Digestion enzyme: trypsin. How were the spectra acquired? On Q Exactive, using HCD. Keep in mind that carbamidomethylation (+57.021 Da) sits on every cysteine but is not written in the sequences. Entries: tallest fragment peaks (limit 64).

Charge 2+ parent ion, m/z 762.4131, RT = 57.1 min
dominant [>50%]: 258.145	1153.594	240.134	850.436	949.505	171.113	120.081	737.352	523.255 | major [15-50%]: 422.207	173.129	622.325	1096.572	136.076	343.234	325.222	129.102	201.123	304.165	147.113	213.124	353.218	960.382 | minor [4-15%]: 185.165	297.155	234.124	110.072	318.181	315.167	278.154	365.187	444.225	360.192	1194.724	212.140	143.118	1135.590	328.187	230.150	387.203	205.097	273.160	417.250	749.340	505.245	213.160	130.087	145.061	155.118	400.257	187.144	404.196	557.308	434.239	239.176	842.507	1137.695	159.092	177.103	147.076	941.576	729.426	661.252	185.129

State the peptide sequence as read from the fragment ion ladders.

A neutral mass of 1522.812 Da follows from the precursor at m/z 762.4131 with charge 2+.

y ions read from the C-terminal end; the starting point is water plus a proton (19.018):
y1 147.113: +128.095 = K
y2 278.154: +131.041 = M
y3 365.187: +87.033 = S
y4 422.207: +57.020 = G
y5 523.255: +101.048 = T
y6 622.325: +99.070 = V
y7 737.352: +115.027 = D
y8 850.436: +113.084 = L/I
y9 949.505: +99.069 = V
y10 1096.572: +147.067 = F
y11 1153.594: +57.022 = G
The whole peptide (MH+) lies 370.22 above the last y ion, matching a stretch that the mass alone does not identify

We read the b series from the N-terminus, starting from a proton (1.007):
b2 171.113: +170.106 = a gap that could be A + V, or G + L/I
b3 258.145: +87.032 = S

Given the precursor mass, the b ion at 258.145 and the y ion at 1153.594 break bonds that are 113.09 apart: L/I

These singly charged ions give only part of the sequence: <gap 170.106>SLGFVLDVTGSMK. Read L as L or I.

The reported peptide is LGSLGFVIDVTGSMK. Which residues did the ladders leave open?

170.106 Da is LG, whose residues add up to 170.106.
The whole peptide comes to 1522.807 Da, against 1522.812 measured.

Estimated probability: 99%
Assignments:
120.081 → F immonium
129.102 → y1-H2O
130.087 → y1-NH3
143.118 → a2
145.061 → internal-GS
147.113 → y1
171.113 → b2
173.129 → internal-SL-CO
177.103 → internal-GF-CO
185.165 → internal-VI-CO
201.123 → internal-SL
205.097 → internal-GF
213.160 → internal-VI
230.150 → a3
240.134 → b3-H2O
258.145 → b3
278.154 → y2
304.165 → internal-GFV
315.167 → internal-GSLG
318.181 → internal-LGF
328.187 → internal-VID
353.218 → b4-H2O
365.187 → y3
404.196 → y4-H2O
417.250 → internal-LGFV
422.207 → y4
505.245 → y5-H2O
523.255 → y5
557.308 → b6-H2O
622.325 → y6
737.352 → y7
850.436 → y8
949.505 → y9
1096.572 → y10
1135.590 → y11-H2O
1153.594 → y11